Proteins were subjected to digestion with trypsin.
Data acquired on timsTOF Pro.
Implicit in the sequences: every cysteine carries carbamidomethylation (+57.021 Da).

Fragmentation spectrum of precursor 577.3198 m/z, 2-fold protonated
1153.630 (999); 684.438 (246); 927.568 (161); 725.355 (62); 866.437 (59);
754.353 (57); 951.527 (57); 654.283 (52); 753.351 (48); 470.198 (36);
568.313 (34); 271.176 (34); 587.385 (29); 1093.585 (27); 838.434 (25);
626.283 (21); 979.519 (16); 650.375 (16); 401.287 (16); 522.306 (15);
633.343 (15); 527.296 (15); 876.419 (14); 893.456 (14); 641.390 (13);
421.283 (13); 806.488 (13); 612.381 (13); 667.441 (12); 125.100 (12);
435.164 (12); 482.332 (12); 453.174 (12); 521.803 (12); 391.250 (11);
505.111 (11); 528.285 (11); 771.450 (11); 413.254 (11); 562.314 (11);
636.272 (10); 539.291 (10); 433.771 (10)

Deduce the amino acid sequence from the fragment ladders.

Taking the precursor at m/z 577.3198 with its charge of 2+, we get a neutral mass of 1152.625 Da.

y series, read from the C-terminus, starting from water plus a proton (19.018):
y? 401.287: +382.269 = an open gap
y? 587.385: +186.098 = maybe W, or S + V; order not shown
y? 684.438: +97.053 = P
y? 927.568: +243.130 = maybe D + K, or R + S; order not shown
Step from the final y ion to the whole peptide (MH+): 226.06 = an open gap

b ions read from the N-terminal end; the starting point is a proton (1.007):
b? 470.198: +469.191 = an open gap
b? 654.283: +184.085 = maybe P + S; order not shown
b? 753.351: +99.068 = V
b? 866.437: +113.086 = L/I
b? 979.519: +113.082 = L/I
Beyond the last b ion, up to the whole peptide (MH+, less water): 156.10 = R

b 654.283 plus y 587.385 differs from the neutral mass plus two protons by 87.03 = S

What the steps support is {226.06}{243.130}PSVLLR; they leave the rest open. Any L could be I.

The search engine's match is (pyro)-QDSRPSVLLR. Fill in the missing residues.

The gap of 226.06 is (pyro)-QD, calculated 226.059.
The gap of 243.130 is SR, calculated 243.133.
The whole peptide comes to 1152.625 Da, against 1152.625 measured.

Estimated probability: 0.99
Fragment assignments: 401.287 -> y3 | 587.385 -> y5 | 684.438 -> y6 | 927.568 -> y8 | 521.803 -> y9^2 | 470.198 -> b4 | 654.283 -> b6 | 753.351 -> b7 | 866.437 -> b8 | 979.519 -> b9 | 271.176 -> y2-NH3 | 453.174 -> b4-NH3 | 636.272 -> b6-H2O | 725.355 -> a7 | 951.527 -> a9 | 568.313 -> precursor-H2O^2 | 1153.630 -> precursor | 522.306 -> y9^2 iso1